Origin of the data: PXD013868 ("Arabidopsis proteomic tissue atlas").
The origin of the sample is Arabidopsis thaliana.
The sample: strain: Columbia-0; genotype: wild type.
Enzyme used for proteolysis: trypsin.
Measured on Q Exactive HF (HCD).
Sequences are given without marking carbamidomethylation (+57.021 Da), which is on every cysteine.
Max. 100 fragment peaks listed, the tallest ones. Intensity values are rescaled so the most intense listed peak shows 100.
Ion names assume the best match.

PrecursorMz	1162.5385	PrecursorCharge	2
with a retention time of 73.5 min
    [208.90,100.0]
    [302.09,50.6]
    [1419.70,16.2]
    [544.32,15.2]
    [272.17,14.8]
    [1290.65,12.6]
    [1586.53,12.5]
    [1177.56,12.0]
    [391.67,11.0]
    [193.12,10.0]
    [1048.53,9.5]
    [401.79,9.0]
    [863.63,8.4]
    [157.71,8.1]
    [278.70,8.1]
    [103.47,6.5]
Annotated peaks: y2 = 272.17, y5 = 544.32, y9 = 1048.53, y10 = 1177.56, y11 = 1290.65, y12 = 1419.70
Match: SMAEENGSVELEEFEVSGKPR
Confidence in the match: high
Next best: none
Modifications: none | Elemental formula: C97H154N26O38S | Theoretical neutral mass: 2323.0638 Da | Precursor error: -0.6 ppm | Matched intensity: 26% | Observed mass: 2323.062 Da | Stretches of unproven order: S1-V9, E13-V16, S17-K19, P20-R21